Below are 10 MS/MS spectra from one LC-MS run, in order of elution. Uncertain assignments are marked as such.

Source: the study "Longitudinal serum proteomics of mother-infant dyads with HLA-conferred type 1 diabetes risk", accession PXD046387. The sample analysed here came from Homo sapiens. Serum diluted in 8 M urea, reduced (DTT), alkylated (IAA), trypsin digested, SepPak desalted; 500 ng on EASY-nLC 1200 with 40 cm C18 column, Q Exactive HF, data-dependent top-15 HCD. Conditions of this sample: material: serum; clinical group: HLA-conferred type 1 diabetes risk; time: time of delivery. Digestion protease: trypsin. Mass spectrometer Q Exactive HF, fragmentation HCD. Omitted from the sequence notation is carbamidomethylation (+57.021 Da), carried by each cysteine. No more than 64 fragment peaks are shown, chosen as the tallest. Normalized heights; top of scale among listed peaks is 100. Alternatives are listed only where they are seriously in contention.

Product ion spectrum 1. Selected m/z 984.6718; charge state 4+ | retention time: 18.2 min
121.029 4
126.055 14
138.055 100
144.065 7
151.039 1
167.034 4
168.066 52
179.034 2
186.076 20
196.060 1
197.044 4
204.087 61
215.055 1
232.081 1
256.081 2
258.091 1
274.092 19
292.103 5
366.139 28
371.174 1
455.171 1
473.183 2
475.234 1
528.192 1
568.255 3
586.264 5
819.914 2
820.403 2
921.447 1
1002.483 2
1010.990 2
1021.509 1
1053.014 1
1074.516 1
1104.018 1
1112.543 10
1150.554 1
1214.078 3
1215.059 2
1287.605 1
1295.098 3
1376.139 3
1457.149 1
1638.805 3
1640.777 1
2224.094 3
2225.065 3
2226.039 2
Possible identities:
* IPCSQPPQIEHGTIN[Glycan:HexNAc4Hex5NeuAc1]SSR as its M+1 isotope, 90%
Modified residues: an N-glycan of composition HexNAc4Hex5NeuAc1 on N15 | Theoretical neutral mass: 3933.6567 Da | Observed mass: 3934.658 Da (M+1 peak)
Peak labels: [(138.06, "oxonium HexNAc fragment"), (144.07, "oxonium HexNAc fragment"), (168.07, "oxonium HexNAc-2H2O"), (186.08, "oxonium HexNAc-H2O"), (204.09, "oxonium HexNAc"), (258.09, "internal-PC"), (274.09, "oxonium NeuAc-H2O"), (292.10, "oxonium NeuAc"), (366.14, "oxonium HexHexNAc"), (371.17, "b3+"), (473.18, "internal-PCSQ"), (528.19, "oxonium Hex2HexNAc"), (568.26, "b5-H2O+"), (586.26, "b5+"), (1010.99, "Y0++"), (1021.51, "b9+"), (1112.54, "Y1++"), (1150.55, "b10+"), (1214.08, "Y2++"), (1287.61, "b11+"), (1295.10, "Y3++"), (1376.14, "Y4++"), (1457.15, "Y5++")]

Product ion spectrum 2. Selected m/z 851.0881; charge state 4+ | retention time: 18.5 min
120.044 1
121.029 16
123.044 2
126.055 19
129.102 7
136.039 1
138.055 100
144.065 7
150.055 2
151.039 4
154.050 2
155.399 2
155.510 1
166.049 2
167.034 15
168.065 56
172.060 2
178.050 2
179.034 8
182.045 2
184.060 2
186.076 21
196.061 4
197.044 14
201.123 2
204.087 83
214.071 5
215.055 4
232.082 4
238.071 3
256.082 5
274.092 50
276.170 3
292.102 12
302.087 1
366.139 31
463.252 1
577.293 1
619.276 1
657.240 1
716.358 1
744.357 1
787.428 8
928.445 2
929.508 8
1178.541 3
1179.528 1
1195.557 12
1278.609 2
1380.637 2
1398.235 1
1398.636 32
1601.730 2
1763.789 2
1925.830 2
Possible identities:
* DIENFN[Glycan:HexNAc4Hex5NeuAc2]STQK as its M+1 isotope, 90%
Modified residues: an N-glycan of composition HexNAc4Hex5NeuAc2 on N6 | Theoretical neutral mass: 3399.3241 Da | Observed mass: 3400.323 Da (M+1 peak)
Peak labels: [(129.10, "y1-H2O+"), (138.06, "oxonium HexNAc fragment"), (144.07, "oxonium HexNAc fragment"), (168.07, "oxonium HexNAc-2H2O"), (186.08, "oxonium HexNAc-H2O"), (201.12, "a2+"), (204.09, "oxonium HexNAc"), (274.09, "oxonium NeuAc-H2O"), (292.10, "oxonium NeuAc"), (366.14, "oxonium HexHexNAc"), (463.25, "y4+"), (577.29, "y5+"), (619.28, "b5+"), (657.24, "oxonium HexHexNAcNeuAc"), (1195.56, "Y0+"), (1398.64, "Y1+"), (1601.73, "Y2+"), (1763.79, "Y3+"), (1925.83, "Y4+")]

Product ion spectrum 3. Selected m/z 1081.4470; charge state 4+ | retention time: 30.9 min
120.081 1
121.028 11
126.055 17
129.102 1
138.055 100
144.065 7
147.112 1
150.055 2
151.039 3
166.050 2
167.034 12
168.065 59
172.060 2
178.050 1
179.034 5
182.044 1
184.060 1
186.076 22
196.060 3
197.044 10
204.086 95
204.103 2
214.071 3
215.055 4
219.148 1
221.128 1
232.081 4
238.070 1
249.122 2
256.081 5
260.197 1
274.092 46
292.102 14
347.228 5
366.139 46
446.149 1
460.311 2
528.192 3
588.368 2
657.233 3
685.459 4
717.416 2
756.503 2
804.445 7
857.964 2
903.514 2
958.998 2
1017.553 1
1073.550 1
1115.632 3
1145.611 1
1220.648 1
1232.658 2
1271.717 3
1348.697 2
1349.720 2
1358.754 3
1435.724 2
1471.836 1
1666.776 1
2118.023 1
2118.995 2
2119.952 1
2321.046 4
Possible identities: no reliable match
Observed mass: 4321.759 Da

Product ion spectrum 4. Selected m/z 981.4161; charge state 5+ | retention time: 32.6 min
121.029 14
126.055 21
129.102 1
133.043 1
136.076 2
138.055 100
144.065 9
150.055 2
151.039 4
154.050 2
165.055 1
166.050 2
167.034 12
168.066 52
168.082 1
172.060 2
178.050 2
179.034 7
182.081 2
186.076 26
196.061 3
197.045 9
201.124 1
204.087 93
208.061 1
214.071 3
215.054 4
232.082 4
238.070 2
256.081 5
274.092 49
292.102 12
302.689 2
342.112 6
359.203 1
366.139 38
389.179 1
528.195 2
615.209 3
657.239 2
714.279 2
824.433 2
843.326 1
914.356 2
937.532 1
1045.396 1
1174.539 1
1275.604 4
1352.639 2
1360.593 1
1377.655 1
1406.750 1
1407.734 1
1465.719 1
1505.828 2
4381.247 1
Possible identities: no reliable match
Observed mass: 4902.044 Da

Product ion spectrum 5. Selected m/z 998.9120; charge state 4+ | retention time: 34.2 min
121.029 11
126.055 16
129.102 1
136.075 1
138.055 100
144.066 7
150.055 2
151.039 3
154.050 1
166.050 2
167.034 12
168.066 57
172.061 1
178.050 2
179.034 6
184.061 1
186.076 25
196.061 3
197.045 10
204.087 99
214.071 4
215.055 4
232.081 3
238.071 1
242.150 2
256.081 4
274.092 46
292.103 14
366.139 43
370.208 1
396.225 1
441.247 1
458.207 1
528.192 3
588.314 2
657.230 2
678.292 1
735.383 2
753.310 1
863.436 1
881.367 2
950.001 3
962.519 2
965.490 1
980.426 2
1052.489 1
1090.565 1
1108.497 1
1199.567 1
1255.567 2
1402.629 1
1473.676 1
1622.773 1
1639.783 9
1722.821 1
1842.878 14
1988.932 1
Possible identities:
* AGLQAFFQVQECN[Glycan:HexNAc4Hex5Fuc1NeuAc2]K as its M+2 isotope, 90%
Modified residues: an N-glycan of composition HexNAc4Hex5Fuc1NeuAc2 on N13 | Theoretical neutral mass: 3989.6128 Da | Observed mass: 3991.619 Da (M+2 peak)
Peak labels: [(129.10, "y1-H2O+"), (138.06, "oxonium HexNAc fragment"), (144.07, "oxonium HexNAc fragment"), (168.07, "oxonium HexNAc-2H2O"), (186.08, "oxonium HexNAc-H2O"), (204.09, "oxonium HexNAc"), (242.15, "b3+"), (274.09, "oxonium NeuAc-H2O"), (292.10, "oxonium NeuAc"), (366.14, "oxonium HexHexNAc"), (370.21, "b4+"), (441.25, "b5+"), (528.19, "oxonium Hex2HexNAc"), (588.31, "b6+"), (657.23, "oxonium HexHexNAcNeuAc"), (678.29, "y5+"), (735.38, "b7+"), (863.44, "b8+"), (962.52, "b9+"), (1052.49, "y8+"), (1090.57, "b10+"), (1199.57, "y9+"), (1639.78, "Y0+"), (1842.88, "Y1+"), (1988.93, "Y1+Fuc+")]

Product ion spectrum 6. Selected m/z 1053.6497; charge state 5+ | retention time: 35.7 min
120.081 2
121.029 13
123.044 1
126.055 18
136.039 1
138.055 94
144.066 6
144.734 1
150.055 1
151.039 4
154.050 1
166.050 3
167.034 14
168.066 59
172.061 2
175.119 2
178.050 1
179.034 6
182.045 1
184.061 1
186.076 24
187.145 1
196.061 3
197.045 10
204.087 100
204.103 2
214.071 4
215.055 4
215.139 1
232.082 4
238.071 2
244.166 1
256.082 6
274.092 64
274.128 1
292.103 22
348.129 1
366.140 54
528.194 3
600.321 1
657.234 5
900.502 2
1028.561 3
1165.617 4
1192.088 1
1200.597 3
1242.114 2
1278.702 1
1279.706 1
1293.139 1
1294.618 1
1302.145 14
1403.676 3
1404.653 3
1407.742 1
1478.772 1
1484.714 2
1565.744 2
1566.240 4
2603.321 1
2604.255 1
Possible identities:
* FNLTETSEAEIHQSFQHLLR carrying about 2864 Da of N-glycan of unsettled composition, 90%
Observed mass: 5263.212 Da
Peak labels: [(120.08, "imm(F)"), (138.06, "oxonium HexNAc fragment"), (144.07, "oxonium HexNAc fragment"), (168.07, "oxonium HexNAc-2H2O"), (175.12, "y1+"), (186.08, "oxonium HexNAc-H2O"), (187.15, "internal-LT-CO"), (204.09, "oxonium HexNAc"), (215.14, "internal-LT"), (366.14, "oxonium HexHexNAc"), (528.19, "oxonium Hex2HexNAc"), (900.50, "y7+"), (1028.56, "y8+"), (1165.62, "y9+"), (1200.60, "Y0++"), (1278.70, "y10+"), (1279.71, "y10+ iso1"), (1302.15, "Y1++"), (1403.68, "Y2++"), (1407.74, "y11+"), (1478.77, "y12+"), (1484.71, "Y3++")]

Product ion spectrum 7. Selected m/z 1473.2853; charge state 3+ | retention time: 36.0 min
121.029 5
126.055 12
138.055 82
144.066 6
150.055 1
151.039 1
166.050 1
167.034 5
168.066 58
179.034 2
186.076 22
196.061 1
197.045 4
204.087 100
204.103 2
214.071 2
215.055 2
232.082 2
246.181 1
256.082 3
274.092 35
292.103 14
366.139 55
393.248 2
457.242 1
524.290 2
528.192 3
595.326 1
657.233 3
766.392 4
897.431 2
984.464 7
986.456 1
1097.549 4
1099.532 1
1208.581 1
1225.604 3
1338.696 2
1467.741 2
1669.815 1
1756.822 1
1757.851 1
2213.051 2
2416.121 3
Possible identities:
* TLN[Glycan:HexNAc4Hex5NeuAc2]QSSDELQLSMGNAMFVK, 90%
Modified residues: an N-glycan of composition HexNAc4Hex5NeuAc2 on N3 | Theoretical neutral mass: 4416.8229 Da | Error: +2.5 ppm | Observed mass: 4416.834 Da
Peak labels: [(138.06, "oxonium HexNAc fragment"), (144.07, "oxonium HexNAc fragment"), (168.07, "oxonium HexNAc-2H2O"), (186.08, "oxonium HexNAc-H2O"), (204.09, "oxonium HexNAc"), (246.18, "y2+"), (274.09, "oxonium NeuAc-H2O"), (292.10, "oxonium NeuAc"), (366.14, "oxonium HexHexNAc"), (393.25, "y3+"), (457.24, "b4+"), (524.29, "y4+"), (528.19, "oxonium Hex2HexNAc"), (595.33, "y5+"), (657.23, "oxonium HexHexNAcNeuAc"), (766.39, "y7+"), (897.43, "y8+"), (984.46, "y9+"), (1097.55, "y10+"), (1208.58, "y11-NH3+"), (1225.60, "y11+"), (1338.70, "y12+"), (1467.74, "y13+"), (1669.82, "y15+"), (1756.82, "y16+"), (2213.05, "Y0+"), (2416.12, "Y1+")]

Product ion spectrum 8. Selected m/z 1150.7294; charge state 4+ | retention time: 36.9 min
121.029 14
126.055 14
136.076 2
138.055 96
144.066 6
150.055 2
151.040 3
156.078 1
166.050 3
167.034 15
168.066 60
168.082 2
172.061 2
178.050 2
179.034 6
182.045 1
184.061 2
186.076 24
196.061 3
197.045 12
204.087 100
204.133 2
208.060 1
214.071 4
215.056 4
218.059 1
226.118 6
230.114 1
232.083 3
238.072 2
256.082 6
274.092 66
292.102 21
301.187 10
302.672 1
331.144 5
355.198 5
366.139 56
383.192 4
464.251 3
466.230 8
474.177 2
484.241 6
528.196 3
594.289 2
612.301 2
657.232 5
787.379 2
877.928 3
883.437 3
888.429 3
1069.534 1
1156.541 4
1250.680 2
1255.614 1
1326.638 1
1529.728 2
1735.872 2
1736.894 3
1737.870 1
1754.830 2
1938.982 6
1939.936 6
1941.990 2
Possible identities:
* ALPQPQNVTSLLGCTH plus an N-glycan near 2864 Da; its composition is open, 90%
Observed mass: 4598.888 Da
Peak labels: [(138.06, "oxonium HexNAc fragment"), (144.07, "oxonium HexNAc fragment"), (156.08, "y1+"), (168.07, "oxonium HexNAc-2H2O"), (186.08, "oxonium HexNAc-H2O"), (204.09, "oxonium HexNAc"), (218.06, "internal-GC"), (226.12, "internal-PQ"), (331.14, "internal-LGC"), (366.14, "oxonium HexHexNAc"), (474.18, "y4+"), (528.20, "oxonium Hex2HexNAc"), (787.38, "y7+"), (888.43, "y8+"), (1326.64, "y12+"), (1735.87, "Y0+"), (1938.98, "Y1+")]

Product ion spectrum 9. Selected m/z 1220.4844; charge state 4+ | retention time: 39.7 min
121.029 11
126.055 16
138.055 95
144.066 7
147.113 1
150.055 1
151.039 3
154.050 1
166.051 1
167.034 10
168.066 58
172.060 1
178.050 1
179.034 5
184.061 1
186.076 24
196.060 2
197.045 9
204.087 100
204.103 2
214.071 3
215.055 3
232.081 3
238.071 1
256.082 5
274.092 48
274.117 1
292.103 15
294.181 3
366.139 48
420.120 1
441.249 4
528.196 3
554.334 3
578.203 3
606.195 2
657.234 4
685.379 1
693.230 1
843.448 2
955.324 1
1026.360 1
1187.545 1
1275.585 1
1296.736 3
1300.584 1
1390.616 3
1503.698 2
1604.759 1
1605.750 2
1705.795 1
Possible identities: no peptide assigned
Observed mass: 4877.908 Da

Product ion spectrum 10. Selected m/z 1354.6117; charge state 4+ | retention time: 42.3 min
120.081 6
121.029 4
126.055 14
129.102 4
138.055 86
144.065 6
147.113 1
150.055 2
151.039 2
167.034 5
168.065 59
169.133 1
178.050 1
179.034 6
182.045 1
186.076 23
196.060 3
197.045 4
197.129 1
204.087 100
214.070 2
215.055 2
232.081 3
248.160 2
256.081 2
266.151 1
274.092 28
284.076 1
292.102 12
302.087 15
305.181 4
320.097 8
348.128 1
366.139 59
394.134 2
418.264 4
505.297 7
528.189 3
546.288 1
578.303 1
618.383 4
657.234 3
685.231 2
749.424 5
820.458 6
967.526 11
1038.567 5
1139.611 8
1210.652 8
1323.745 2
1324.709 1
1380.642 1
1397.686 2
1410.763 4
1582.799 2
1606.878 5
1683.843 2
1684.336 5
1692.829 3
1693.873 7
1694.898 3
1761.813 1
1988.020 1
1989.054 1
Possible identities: unidentified
Observed mass: 5414.418 Da